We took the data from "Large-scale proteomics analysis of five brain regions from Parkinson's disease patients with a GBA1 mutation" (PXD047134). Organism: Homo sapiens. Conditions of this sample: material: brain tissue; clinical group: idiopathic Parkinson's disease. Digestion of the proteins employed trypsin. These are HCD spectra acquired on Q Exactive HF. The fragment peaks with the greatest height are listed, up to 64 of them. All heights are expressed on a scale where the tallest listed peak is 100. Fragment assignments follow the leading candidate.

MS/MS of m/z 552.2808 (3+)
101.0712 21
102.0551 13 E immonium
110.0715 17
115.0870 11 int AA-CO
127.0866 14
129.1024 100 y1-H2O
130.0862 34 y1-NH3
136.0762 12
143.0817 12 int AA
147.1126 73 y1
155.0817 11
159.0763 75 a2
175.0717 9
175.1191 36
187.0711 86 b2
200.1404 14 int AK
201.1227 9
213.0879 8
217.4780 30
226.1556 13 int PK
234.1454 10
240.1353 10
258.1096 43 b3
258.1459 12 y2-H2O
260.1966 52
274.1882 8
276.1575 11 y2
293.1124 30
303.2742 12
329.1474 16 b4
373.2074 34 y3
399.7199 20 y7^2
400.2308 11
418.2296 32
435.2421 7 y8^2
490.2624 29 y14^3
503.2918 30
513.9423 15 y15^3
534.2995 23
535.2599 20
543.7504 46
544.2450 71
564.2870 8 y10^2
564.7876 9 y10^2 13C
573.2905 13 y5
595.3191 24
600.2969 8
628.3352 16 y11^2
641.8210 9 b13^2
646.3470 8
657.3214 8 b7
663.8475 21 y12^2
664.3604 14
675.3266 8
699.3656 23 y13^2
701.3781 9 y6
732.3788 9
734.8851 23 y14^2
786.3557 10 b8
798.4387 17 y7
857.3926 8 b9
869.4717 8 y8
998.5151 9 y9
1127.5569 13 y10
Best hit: DAAAAKEEAPKAEPEK (0.99)
Modified residues: none; Molecular formula: C70H115N19O27; Backbone bonds with an ion: 14 of 15; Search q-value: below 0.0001; Measured neutral mass: 1653.821 Da; Residues whose order the peaks leave open: A12-E13